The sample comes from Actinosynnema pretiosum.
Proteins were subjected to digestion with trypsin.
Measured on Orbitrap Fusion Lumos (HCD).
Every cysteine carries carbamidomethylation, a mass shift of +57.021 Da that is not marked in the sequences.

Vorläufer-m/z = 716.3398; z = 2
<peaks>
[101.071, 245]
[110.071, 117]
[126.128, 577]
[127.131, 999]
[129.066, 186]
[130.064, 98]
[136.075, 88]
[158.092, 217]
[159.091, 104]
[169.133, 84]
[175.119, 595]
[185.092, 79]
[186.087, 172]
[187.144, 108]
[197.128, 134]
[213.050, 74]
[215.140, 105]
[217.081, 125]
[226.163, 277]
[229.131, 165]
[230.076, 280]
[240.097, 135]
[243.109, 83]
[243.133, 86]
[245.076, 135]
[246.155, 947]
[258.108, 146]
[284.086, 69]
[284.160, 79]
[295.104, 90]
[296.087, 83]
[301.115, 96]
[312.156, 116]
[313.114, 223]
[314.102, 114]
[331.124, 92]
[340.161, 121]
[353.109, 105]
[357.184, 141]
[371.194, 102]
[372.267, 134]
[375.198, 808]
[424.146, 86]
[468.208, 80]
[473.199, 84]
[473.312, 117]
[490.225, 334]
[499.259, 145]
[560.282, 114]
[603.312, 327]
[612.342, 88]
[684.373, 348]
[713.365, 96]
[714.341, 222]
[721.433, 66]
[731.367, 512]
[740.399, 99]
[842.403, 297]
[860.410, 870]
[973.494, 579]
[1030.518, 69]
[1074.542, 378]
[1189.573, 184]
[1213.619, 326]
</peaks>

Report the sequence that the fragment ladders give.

Charge 2+ and m/z 716.3398 put the neutral mass of the precursor at 1430.665 Da.

y ions in order from the C-terminus, measured from water plus a proton (19.018):
y1 175.119: +156.101 = R
y2 246.155: +71.036 = A
y3 375.198: +129.043 = E
y4 490.225: +115.027 = D
y5 603.312: +113.087 = L/I
y6 731.367: +128.055 = Q
y7 860.410: +129.043 = E
y8 973.494: +113.084 = L/I
y9 1074.542: +101.048 = T
y10 1189.573: +115.031 = D
Beyond the last y ion, up to the whole peptide (MH+): 242.10 = a gap that could be N + Q

b series | from N-terminus | start H+ (1.007):
b ion 129.066: +128.059 = a gap that could be Q, or A + G
b ion 243.109: +114.043 = N

Putting the steps together: <128.059>NDTLEQLDEAR. This is not a full sequence. Mass does not tell L from I, so L stands for either.

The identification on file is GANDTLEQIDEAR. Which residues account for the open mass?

GA weighs 128.059, for the gap of 128.059.
Total: 1430.664 Da calculated, 1430.665 Da from the precursor.

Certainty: secure
What each peak is: 246.155 [y2+], 860.410 [y7+], 375.198 [y3+], 175.119 [y1+], 973.494 [y8+], 731.367 [y6+], 1074.542 [y9+], 490.225 [y4+], 603.312 [y5+], 842.403 [y7-H2O+], 230.076 [ND internal], 101.071 [a2+], 313.114 [NDT-H2O internal], 714.341 [y6-NH3+], 158.092 [y1-NH3+], 129.066 [b2+], 1189.573 [y10+], 186.087 [AN internal], 229.131 [y2-NH3+], 258.108 [EQ internal], 357.184 [y3-H2O+], 240.097 [EQ-H2O internal], 245.076 [DE internal], 197.128 [TL-H2O internal], 217.081 [DT internal], 187.144 [TL-CO internal], 215.140 [TL internal], 371.194 [LEQ internal], 301.115 [AND internal], 331.124 [NDT internal], 243.133 [LE internal], 473.199 [y4-NH3+], 243.109 [b3+]